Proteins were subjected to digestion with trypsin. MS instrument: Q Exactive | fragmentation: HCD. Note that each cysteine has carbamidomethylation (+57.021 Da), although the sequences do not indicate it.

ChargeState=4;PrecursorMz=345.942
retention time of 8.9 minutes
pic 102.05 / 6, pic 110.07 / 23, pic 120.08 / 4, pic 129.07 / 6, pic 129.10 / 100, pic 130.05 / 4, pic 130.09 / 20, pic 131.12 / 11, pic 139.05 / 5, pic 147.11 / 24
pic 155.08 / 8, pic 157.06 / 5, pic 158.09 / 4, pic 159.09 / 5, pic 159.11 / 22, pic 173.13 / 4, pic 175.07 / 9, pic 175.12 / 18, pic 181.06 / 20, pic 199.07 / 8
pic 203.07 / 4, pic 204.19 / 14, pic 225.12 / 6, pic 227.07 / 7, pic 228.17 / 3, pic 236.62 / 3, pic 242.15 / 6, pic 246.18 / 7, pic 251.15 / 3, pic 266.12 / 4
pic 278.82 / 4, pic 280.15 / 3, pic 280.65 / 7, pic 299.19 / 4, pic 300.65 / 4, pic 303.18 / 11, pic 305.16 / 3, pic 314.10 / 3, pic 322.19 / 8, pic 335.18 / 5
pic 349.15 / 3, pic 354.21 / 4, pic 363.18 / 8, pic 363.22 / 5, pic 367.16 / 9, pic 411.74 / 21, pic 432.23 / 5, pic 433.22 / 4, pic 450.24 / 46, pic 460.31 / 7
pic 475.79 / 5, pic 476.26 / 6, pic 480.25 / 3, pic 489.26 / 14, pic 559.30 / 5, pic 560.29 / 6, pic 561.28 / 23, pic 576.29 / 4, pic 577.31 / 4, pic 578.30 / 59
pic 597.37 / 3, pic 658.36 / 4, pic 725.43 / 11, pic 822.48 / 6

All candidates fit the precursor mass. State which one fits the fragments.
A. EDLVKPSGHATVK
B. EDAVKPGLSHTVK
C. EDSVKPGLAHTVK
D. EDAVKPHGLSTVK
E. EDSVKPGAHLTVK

E: EDSVKPGAHLTVK.

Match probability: 99%
Ion assignments: 147.11 [y1], 246.18 [y2], 460.31 [y4], 597.37 [y5], 299.19 [y5^2], 725.43 [y7], 363.22 [y7^2], 822.48 [y8], 411.74 [y8^2], 475.79 [y9^2], 129.10 [y1-H2O], 130.09 [y1-NH3], 228.17 [y2-H2O], 354.21 [y7-H2O^2], 227.07 [b2-H2O], 314.10 [b3-H2O], 102.05 [a1], 266.12 [internal-GAH], 322.19 [internal-AHL], 363.18 [internal-PGAH], 476.26 [internal-PGAHL], 577.31 [internal-PGAHLT], 110.07 [imm H]